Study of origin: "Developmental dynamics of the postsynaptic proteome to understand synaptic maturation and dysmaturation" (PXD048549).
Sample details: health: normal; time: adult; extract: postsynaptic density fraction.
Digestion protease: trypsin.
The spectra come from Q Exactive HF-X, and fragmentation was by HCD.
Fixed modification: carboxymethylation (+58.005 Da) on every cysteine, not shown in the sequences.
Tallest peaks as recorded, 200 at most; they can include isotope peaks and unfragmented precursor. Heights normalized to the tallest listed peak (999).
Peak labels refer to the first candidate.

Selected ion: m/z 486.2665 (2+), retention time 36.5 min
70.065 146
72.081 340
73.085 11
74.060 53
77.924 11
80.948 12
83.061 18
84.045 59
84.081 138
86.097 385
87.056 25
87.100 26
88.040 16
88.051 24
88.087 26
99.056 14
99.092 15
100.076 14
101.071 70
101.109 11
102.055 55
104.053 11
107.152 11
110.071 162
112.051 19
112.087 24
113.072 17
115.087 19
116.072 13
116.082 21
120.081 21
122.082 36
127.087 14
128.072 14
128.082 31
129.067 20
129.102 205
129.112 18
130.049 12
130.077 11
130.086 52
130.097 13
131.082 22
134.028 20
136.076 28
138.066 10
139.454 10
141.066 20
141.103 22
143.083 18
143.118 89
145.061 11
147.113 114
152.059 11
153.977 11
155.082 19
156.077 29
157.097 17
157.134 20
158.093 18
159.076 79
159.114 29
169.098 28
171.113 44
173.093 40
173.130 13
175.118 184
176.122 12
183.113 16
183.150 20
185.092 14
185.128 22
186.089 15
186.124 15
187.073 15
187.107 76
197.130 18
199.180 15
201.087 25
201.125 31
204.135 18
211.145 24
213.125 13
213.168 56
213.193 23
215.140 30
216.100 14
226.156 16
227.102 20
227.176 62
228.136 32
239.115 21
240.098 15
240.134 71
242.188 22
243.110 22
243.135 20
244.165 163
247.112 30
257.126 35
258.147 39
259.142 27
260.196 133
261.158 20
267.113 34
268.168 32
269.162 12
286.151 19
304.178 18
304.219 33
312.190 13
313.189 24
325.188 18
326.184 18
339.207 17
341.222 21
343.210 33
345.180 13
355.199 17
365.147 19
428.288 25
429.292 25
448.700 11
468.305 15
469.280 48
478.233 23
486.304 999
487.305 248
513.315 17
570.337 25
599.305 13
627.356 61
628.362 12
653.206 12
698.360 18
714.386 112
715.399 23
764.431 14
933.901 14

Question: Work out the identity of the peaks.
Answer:
* 175.118 = y1 +R
* 343.210 = y3 +PA
* 513.315 = y5 +GL
* 570.337 = y6 +G
* 627.356 = y7 +G
* 714.386 = y8 +S
* 159.076 = b2 +AS
* 258.147 = b3 +V
* 345.180 = b4 +S
* 158.093 = y1-NH3
* 326.184 = y3-NH3
* 141.066 = b2-H2O
* 240.134 = b3-H2O
* 131.082 = a2
* 228.136 = GGL internal
* 268.168 = GLP internal
* 325.188 = GGLP internal
* 70.065 = imm P
* 72.081 = imm V
* 86.097 = imm L/I
* 112.087 = imm R-NH3
* 129.112 = imm R
* 73.085 = imm V 13C
* 87.100 = imm L/I 13C
* 176.122 = y1 13C
* 628.362 = y7 13C

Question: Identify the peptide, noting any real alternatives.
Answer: ASVSGGGLPAR, 99%

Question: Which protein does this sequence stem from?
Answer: Carbonic anhydrase (CA4, F7ADG4, Callithrix jacchus), residues 100 to 110.